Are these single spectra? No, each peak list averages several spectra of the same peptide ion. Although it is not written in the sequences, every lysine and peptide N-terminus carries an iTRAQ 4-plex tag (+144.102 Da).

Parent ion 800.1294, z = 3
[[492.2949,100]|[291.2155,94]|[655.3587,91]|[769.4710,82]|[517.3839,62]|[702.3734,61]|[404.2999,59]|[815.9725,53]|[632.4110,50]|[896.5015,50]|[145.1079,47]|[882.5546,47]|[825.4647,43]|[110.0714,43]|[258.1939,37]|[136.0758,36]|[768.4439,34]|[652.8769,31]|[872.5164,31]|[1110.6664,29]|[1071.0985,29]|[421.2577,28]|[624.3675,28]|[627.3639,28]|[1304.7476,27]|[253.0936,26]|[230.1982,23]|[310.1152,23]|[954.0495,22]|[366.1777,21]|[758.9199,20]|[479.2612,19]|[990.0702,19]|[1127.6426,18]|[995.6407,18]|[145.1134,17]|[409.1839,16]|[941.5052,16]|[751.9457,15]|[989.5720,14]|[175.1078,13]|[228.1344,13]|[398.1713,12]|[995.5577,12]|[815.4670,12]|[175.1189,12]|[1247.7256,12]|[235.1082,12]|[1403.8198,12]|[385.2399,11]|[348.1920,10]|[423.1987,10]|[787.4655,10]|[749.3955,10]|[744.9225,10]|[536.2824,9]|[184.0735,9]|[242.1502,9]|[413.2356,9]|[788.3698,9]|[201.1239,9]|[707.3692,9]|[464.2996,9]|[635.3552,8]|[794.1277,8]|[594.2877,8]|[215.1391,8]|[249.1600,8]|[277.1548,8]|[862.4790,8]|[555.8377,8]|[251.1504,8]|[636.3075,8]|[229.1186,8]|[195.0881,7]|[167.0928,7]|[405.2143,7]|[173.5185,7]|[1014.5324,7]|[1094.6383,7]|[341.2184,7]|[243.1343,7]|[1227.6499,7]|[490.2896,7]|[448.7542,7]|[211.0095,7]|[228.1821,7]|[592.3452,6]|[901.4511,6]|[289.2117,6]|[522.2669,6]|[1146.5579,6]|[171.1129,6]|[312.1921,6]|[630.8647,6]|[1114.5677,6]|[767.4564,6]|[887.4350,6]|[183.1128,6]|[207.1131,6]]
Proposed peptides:
* IYAYIGAVVGHDILHDIIK [0.99]
Mods: only the fixed ones
Formula: C108[13C]6H180N26[15N]2O28
Calculated monoisotopic mass: 2397.3664 Da
Bonds covered: 18 of 18
Ions assigned: {"b3": 492.2949, "y1": 291.2155, "b4": 655.3587, "y5": 769.4710, "y3": 517.3839, "b12++": 702.3734, "y2": 404.2999, "y14++": 815.9725, "y4": 632.4110, "b7": 896.5015, "intact tag": 145.1079, "y6": 882.5546, "b6": 825.4647, "H immonium": 110.0714, "b1": 258.1939, "Y immonium": 136.0758, "b5": 768.4439, "y10++": 652.8769, "y15++": 872.5164, "y8": 1110.6664, "y18++": 1071.0985, "b2": 421.2577, "y9++": 624.3675, "a4": 627.3639, "y10": 1304.7476, "internal HD": 253.0936, "a1": 230.1982, "internal GHD": 310.1152, "y16++": 954.0495, "internal HDI": 366.1777, "b13++": 758.9199, "internal HDIL": 479.2612, "y17++ isotope": 990.0702, "y7": 995.6407, "internal VGHD": 409.1839, "b16++": 941.5052, "y12++": 751.9457, "y17++": 989.5720, "internal GAV": 228.1344, "internal YAY": 398.1713, "b14++": 815.4670, "y9": 1247.7256, "internal YA": 235.1082, "y11": 1403.8198, "y5++": 385.2399, "internal AYI": 348.1920, "internal GHDI": 423.1987, "y13++": 787.4655, "internal IGA": 242.1502, "internal DI-CO": 201.1239, "a3": 464.2996, "parent-H2O+++": 794.1277, "internal YI-CO": 249.1600, "internal YI": 277.1548, "y8++": 555.8377, "internal LH": 251.1504, "internal DI": 229.1186, "internal GH": 195.0881, "internal GH-CO": 167.0928, "internal AYIG": 405.2143, "b9": 1094.6383, "internal IGAV": 341.2184, "internal IG": 171.1129, "internal YA-CO": 207.1131}

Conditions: The sample was prepared from Plasmodium falciparum. Fragmentation by HCD.